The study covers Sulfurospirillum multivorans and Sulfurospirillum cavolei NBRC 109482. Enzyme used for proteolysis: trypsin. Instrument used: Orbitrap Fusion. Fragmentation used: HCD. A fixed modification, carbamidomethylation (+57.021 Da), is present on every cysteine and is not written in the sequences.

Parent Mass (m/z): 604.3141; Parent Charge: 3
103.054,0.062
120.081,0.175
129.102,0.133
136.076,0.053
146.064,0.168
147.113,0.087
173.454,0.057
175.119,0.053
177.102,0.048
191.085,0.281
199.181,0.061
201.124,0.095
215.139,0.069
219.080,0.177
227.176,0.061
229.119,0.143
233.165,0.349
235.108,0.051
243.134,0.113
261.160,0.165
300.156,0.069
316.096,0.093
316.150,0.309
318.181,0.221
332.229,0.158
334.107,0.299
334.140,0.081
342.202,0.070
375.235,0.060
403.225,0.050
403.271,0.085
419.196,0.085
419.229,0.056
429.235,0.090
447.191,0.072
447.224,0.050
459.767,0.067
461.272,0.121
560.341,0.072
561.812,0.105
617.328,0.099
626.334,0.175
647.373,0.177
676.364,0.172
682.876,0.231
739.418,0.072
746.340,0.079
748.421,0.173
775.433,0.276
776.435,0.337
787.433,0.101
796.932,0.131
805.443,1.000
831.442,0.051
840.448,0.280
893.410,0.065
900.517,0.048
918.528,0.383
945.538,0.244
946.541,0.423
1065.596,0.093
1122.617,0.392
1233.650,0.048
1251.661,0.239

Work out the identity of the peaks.
147.11 -> y1 +K | 332.23 -> y3 +GK | 461.27 -> y4 +E | 560.34 -> y5 +V | 647.37 -> y6 +S | 748.42 -> y7 +T | 805.44 -> y8 +G | 403.23 -> y8^2 | 918.53 -> y9 +L | 459.77 -> y9^2 | 1065.60 -> y10 +F | 1122.62 -> y11 +G | 561.81 -> y11^2 | 1251.66 -> y12 +E | 626.33 -> y12^2 | 682.88 -> y13^2 +L | 739.42 -> y14^2 +L | 796.93 -> y15^2 +D | 840.45 -> y16^2 +S | 219.08 -> b2 +MS | 334.11 -> b3 +D | 447.19 -> b4 +L | 746.34 -> b7 +LEG | 893.41 -> b8 +F | 129.10 -> y1-H2O | 787.43 -> y8-H2O | 900.52 -> y9-H2O | 1233.65 -> y12-H2O | 617.33 -> y12-H2O^2 | 831.44 -> y16-H2O^2 | 316.10 -> b3-H2O | 191.09 -> a2 | 419.20 -> a4 | 199.18 -> int(LL-CO) | 201.12 -> int(DL-CO) | 215.14 -> int(LE-CO) | 227.18 -> int(LL) | 229.12 -> int(DL) | 243.13 -> int(LE) | 300.16 -> int(LEG) | 316.15 -> int(SDL) | 334.14 -> int(EGF) | 342.20 -> int(DLL) | 419.23 -> int(FLGT) | 429.24 -> int(SDLL) | 447.22 -> int(LEGF) | 120.08 -> Imm-F

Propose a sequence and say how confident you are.
* MSDLLEGFLGTSVEGKK 99%
Further peaks fit a co-eluting peptide: FLGIVSVDSLR, charge 2, m/z 603.35; its peaks: 175.12 -> y1 | 261.16 -> b2 | 318.18 -> b3 | 375.24 -> y3 | 676.36 -> y6 | 775.43 -> y7 | 945.54 -> y9